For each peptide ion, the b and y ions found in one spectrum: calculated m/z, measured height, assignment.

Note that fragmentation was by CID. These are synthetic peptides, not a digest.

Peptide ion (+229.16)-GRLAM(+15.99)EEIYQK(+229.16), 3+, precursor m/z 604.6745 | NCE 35
376.2757 = 666 <y(1)>
452.2496 = 333 <b(6)^2>
504.3343 = 666 <y(2)>
516.7709 = 666 <b(7)^2>
573.3129 = 333 <b(8)^2>
654.8446 = 333 <b(9)^2>
667.3976 = 999 <y(3)>
780.4817 = 666 <y(4)>

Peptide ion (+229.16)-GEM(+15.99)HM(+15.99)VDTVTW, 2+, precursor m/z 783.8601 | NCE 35
306.1448 = 225 <y(2)>
416.2343 = 75 <b(2)>
424.1856 = 175 <b(5)^2>
473.7198 = 250 <b(6)^2>
506.2609 = 25 <y(4)>
531.2333 = 524 <b(7)^2>
563.2697 = 100 <b(3)>
576.2466 = 100 <y(9)^2>
581.7571 = 699 <b(8)^2>
621.2878 = 75 <y(5)>
631.2914 = 949 <b(9)^2>
640.7679 = 549 <y(10)^2>
681.8152 = 999 <b(10)^2>
700.3286 = 150 <b(4)>
720.3563 = 100 <y(6)>
847.3640 = 125 <b(5)>
867.3917 = 25 <y(7)>
946.4324 = 225 <b(6)>
1004.4506 = 25 <y(8)>
1061.4594 = 175 <b(7)>
1151.4860 = 25 <y(9)>
1162.5070 = 75 <b(8)>
1261.5754 = 275 <b(9)>

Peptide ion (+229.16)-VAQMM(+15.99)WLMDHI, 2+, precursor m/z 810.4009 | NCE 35
269.1608 = 120 <y(2)>
329.2386 = 60 <b(1)>
384.1878 = 110 <y(3)>
400.2757 = 50 <b(2)>
515.2283 = 120 <y(4)>
528.3343 = 70 <b(3)>
546.7374 = 30 <y(8)^2>
610.7667 = 20 <y(9)^2>
628.3123 = 100 <y(5)>
646.2852 = 30 <y(10)^2>
659.3748 = 130 <b(4)>
744.8536 = 999 <b(10)^2>
814.3916 = 10 <y(6)>
961.4270 = 30 <y(7)>
992.4895 = 160 <b(6)>
1092.4675 = 30 <y(8)>
1105.5736 = 210 <b(7)>
1220.5261 = 20 <y(9)>
1236.6140 = 180 <b(8)>
1291.5632 = 60 <y(10)>
1351.6410 = 400 <b(9)>

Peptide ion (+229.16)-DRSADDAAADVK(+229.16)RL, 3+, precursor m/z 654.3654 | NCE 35
288.2030 = 12 <y(2)>
345.1971 = 59 <b(1)>
372.7683 = 678 <y(4)^2>
387.7008 = 131 <b(5)^2>
430.2818 = 71 <y(5)^2>
445.2143 = 238 <b(6)^2>
465.8003 = 36 <y(6)^2>
480.7328 = 178 <b(7)^2>
501.2982 = 71 <b(2)>
516.2514 = 48 <b(8)^2>
536.8375 = 999 <y(8)^2>
551.7700 = 36 <b(9)^2>
588.3303 = 107 <b(3)>
594.3509 = 868 <y(9)^2>
609.2834 = 190 <b(10)^2>
645.4609 = 71 <y(3)>
687.3829 = 36 <y(11)^2>
730.8990 = 190 <y(12)^2>
744.5293 = 59 <y(4)>
774.3943 = 333 <b(5)>
808.9495 = 119 <y(13)^2>
837.4466 = 36 <b(12)^2>
859.5563 = 48 <y(5)>
889.4213 = 452 <b(6)>
915.4971 = 24 <b(13)^2>
930.5934 = 24 <y(6)>
960.4584 = 24 <b(7)>
1031.4955 = 12 <b(8)>
1072.6676 = 59 <y(8)>
1102.5326 = 24 <b(9)>
1187.6946 = 24 <y(9)>
1217.5596 = 178 <b(10)>

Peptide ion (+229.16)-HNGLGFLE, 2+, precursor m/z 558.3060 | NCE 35
261.1445 = 140 <y(2)>
326.1924 = 20 <b(4)^2>
354.7032 = 250 <b(5)^2>
367.2291 = 30 <b(1)>
408.2129 = 20 <y(3)>
428.2374 = 999 <b(6)^2>
465.2344 = 30 <y(4)>
481.2720 = 30 <b(2)>
484.7794 = 749 <b(7)^2>
538.2935 = 30 <b(3)>
578.3184 = 10 <y(5)>
635.3399 = 10 <y(6)>
651.3776 = 140 <b(4)>
708.3990 = 120 <b(5)>
749.3828 = 20 <y(7)>
855.4675 = 310 <b(6)>
968.5515 = 20 <b(7)>

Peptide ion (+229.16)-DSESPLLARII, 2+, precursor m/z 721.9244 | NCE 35
245.1860 = 20 <y(2)>
345.1971 = 190 <b(1)>
401.2871 = 30 <y(3)>
432.2292 = 70 <b(2)>
472.3242 = 70 <y(4)>
561.2718 = 340 <b(3)>
585.4083 = 150 <y(5)>
599.8351 = 999 <b(9)^2>
648.3038 = 290 <b(4)>
656.3771 = 270 <b(10)^2>
698.4923 = 50 <y(6)>
745.3566 = 20 <b(5)>
795.5451 = 230 <y(7)>
858.4406 = 420 <b(6)>
882.5771 = 410 <y(8)>
971.5247 = 200 <b(7)>
1011.6197 = 70 <y(9)>
1042.5618 = 120 <b(8)>
1098.6517 = 320 <y(10)>

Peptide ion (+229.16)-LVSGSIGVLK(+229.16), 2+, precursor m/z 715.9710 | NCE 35
343.2543 = 549 <b(1)>
376.2757 = 460 <y(1)>
442.3227 = 509 <b(2)>
489.3598 = 490 <y(2)>
529.3547 = 250 <b(3)>
586.3762 = 140 <b(4)>
588.4282 = 130 <y(3)>
645.4497 = 849 <y(4)>
673.4082 = 390 <b(5)>
758.5338 = 340 <y(5)>
786.4922 = 350 <b(6)>
843.5137 = 330 <b(7)>
845.5658 = 200 <y(6)>
902.5872 = 430 <y(7)>
942.5822 = 509 <b(8)>
989.6193 = 999 <y(8)>
1055.6663 = 400 <b(9)>
1088.6876 = 809 <y(9)>

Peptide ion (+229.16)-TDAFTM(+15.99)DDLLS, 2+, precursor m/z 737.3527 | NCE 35
517.2819 = 48 <b(3)>
562.2719 = 48 <y(5)>
664.3503 = 333 <b(4)>
709.3073 = 999 <y(6)>
810.3550 = 143 <y(7)>
912.4334 = 48 <b(6)>
1027.4603 = 48 <b(7)>
1142.4873 = 381 <b(8)>
1143.4874 = 238 <y(10)>
1255.5714 = 714 <b(9)>

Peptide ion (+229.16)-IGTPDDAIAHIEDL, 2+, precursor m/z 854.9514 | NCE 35
343.2543 = 30 <b(1)>
400.2757 = 20 <b(2)>
489.2555 = 30 <y(4)>
501.3234 = 110 <b(3)>
556.2669 = 20 <y(10)^2>
598.3762 = 20 <b(4)>
604.7933 = 20 <y(11)^2>
610.8273 = 879 <b(10)^2>
626.3144 = 190 <y(5)>
655.3171 = 10 <y(12)^2>
667.3693 = 440 <b(11)^2>
683.8279 = 30 <y(13)^2>
697.3515 = 160 <y(6)>
713.4031 = 240 <b(5)>
731.8906 = 689 <b(12)^2>
789.4041 = 999 <b(13)^2>
810.4356 = 90 <y(7)>
828.4301 = 210 <b(6)>
881.4727 = 80 <y(8)>
899.4672 = 120 <b(7)>
996.4996 = 120 <y(9)>
1012.5513 = 350 <b(8)>
1083.5884 = 609 <b(9)>
1111.5266 = 20 <y(10)>
1208.5793 = 60 <y(11)>
1220.6472 = 90 <b(10)>
1366.6486 = 20 <y(13)>

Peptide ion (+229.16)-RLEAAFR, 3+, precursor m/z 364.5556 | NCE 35
175.1190 = 290 <y(1)>
193.6393 = 210 <b(1)^2>
197.1159 = 50 <y(3)^2>
232.6344 = 30 <y(4)^2>
250.1813 = 60 <b(2)^2>
297.1557 = 30 <y(5)^2>
314.7026 = 679 <b(3)^2>
322.1874 = 360 <y(2)>
350.2212 = 340 <b(4)^2>
353.6978 = 40 <y(6)^2>
386.2713 = 619 <b(1)>
393.2245 = 519 <y(3)>
459.2740 = 999 <b(6)^2>
464.2616 = 719 <y(4)>
499.3554 = 10 <b(2)>
593.3042 = 110 <y(5)>
706.3882 = 50 <y(6)>
770.4722 = 80 <b(5)>

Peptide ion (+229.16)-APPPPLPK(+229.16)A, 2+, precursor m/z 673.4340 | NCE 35
301.2073 = 170 <b(1)>
398.2601 = 20 <b(2)>
426.2812 = 200 <y(6)^2>
447.3128 = 20 <y(2)>
474.8076 = 100 <y(7)^2>
523.3340 = 999 <y(8)^2>
544.3656 = 60 <y(3)>
628.9102 = 70 <b(8)^2>
689.4184 = 10 <b(5)>
754.5024 = 20 <y(5)>
802.5024 = 20 <b(6)>
851.5552 = 70 <y(6)>
948.6080 = 40 <y(7)>
1045.6608 = 250 <y(8)>